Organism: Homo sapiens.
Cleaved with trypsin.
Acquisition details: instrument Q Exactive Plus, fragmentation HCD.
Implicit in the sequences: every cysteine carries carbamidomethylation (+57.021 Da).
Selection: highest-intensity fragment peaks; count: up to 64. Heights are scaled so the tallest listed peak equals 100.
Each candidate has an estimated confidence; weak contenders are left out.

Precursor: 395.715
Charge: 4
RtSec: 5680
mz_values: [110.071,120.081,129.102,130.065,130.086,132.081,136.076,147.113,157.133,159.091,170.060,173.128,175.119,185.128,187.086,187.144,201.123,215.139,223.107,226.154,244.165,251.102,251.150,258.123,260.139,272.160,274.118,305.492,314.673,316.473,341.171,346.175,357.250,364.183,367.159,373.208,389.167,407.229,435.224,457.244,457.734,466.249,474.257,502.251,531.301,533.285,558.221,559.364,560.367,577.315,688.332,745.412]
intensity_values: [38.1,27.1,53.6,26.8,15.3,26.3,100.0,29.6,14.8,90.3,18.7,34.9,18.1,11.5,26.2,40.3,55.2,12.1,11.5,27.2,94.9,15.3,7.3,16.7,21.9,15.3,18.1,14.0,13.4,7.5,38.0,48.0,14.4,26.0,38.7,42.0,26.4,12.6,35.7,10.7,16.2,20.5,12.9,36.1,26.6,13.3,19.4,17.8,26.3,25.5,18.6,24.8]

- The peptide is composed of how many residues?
  14 residues.

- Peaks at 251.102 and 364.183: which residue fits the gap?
  Delta = 113.081; match: leucine or isoleucine (L/I) (residue mass 113.084).

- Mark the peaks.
  y1 +K: 147.113
y2 +P: 244.165
y3 +I: 357.250
y7: 745.412
y7^2: 373.208
y8^2 +W: 466.249
b2 +YS: 251.102
b3 +I: 364.183
b4 +A: 435.224
y1-H2O: 129.102
y1-NH3: 130.086
y2-H2O: 226.154
y8-NH3^2: 457.734
b3-H2O: 346.175
a2: 223.107
a4: 407.229
int. IA-CO: 157.133
int. SI-CO: 173.128
int. IA: 185.128
int. IT-CO: 187.144
int. SI: 201.123
int. IT: 215.139
int. HI: 251.150
int. SIA: 272.160
int. GGHH: 389.167
immonium H: 110.071
immonium Y: 136.076
immonium W: 159.091

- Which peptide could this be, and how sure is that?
  - YSIAITWGGHHIPK - 99%

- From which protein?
  Filamin-B (FLNB, O75369), residues 523 to 536.